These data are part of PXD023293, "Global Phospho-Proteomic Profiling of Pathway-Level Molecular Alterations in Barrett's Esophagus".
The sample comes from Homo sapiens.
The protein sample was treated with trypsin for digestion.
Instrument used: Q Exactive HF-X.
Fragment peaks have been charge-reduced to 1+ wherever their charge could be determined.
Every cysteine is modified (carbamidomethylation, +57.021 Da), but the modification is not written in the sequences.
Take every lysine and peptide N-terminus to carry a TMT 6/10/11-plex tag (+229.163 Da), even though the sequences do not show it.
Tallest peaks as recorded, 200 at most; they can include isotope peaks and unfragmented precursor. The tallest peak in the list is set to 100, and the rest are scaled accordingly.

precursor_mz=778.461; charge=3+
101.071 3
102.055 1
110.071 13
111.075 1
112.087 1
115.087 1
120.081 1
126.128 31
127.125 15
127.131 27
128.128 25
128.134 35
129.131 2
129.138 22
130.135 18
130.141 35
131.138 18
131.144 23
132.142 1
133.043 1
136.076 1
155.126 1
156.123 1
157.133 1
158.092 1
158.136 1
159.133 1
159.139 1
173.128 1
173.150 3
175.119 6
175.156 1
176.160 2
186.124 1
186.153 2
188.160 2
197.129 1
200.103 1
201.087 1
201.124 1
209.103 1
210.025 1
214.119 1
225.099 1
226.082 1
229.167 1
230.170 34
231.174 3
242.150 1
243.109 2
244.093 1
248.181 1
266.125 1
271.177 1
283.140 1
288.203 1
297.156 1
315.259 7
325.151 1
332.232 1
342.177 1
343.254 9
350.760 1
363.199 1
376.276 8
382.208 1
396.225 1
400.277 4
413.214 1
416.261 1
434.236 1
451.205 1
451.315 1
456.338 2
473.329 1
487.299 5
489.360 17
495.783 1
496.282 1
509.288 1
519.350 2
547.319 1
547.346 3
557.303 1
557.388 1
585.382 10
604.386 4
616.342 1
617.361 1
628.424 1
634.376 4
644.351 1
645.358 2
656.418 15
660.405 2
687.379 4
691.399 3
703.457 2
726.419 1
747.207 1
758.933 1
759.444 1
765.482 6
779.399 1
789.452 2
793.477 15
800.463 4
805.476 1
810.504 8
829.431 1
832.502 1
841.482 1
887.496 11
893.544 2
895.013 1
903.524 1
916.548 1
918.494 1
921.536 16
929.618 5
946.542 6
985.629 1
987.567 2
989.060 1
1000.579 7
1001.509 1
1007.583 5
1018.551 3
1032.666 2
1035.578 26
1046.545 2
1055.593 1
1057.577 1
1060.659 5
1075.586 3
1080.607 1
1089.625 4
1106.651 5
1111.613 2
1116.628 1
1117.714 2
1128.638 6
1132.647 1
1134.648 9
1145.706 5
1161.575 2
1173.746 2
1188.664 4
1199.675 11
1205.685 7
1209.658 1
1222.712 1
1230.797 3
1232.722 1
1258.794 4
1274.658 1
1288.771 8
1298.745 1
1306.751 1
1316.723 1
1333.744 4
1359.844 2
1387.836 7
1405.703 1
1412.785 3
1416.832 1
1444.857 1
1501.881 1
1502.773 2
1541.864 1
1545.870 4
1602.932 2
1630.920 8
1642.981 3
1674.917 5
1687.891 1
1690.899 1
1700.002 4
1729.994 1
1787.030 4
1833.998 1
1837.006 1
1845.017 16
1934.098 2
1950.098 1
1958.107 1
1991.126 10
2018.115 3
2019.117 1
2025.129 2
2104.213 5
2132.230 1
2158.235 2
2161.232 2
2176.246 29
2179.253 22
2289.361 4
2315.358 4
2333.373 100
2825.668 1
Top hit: IGFSGPKLEGGEVDLK [0.99]
Modifications: only the fixed ones
Molecular formula: C98[13C]12H180N21[15N]3O30
Intensity explained: 57%
Bonds covered: 14 of 15
Species: Homo sapiens
Measured neutral mass: 2332.361 Da
Peak identities: 2333.37 -> prec | 128.13 -> reporter ion | 130.14 -> reporter ion | 230.17 -> tag ion | 126.13 -> reporter ion | 127.13 -> reporter ion | 128.13 -> reporter ion | 131.14 -> reporter ion | 129.14 -> reporter ion | 131.14 -> reporter ion | 130.14 -> reporter ion | 489.36 -> y2 | 1845.02 -> b14 | 127.13 -> reporter ion | 1991.13 -> y15 | 343.25 -> b1 | 376.28 -> y1 | 1630.92 -> b12 | 315.26 -> a1 | 1387.84 -> b9 | 946.54 -> y7 | 1145.71 -> b7 | 604.39 -> y3 | 1700.00 -> y12 | 1787.03 -> y13 | 634.38 -> b4 | 1258.79 -> b8 | 1188.66 -> y9 | 400.28 -> b2 | 231.17 -> tag ion isotope | 1642.98 -> y11 | 1230.80 -> a8 | 547.35 -> b3 | 691.40 -> b5 | 1075.59 -> y8 | 129.13 -> reporter ion | 703.46 -> y4 | 1602.93 -> a12 | 519.35 -> a3 | 1117.71 -> a7 | 1359.84 -> a9 | 1934.10 -> y14 | 1958.11 -> b15 | 1729.99 -> b13 | 1444.86 -> b10 | 120.08 -> F immonium | 226.08 -> int EGG-H2O | 1501.88 -> b11 | 1057.58 -> y8-H2O | 102.06 -> E immonium | 832.50 -> y5 | 132.14 -> reporter ion isotope | 244.09 -> int EGG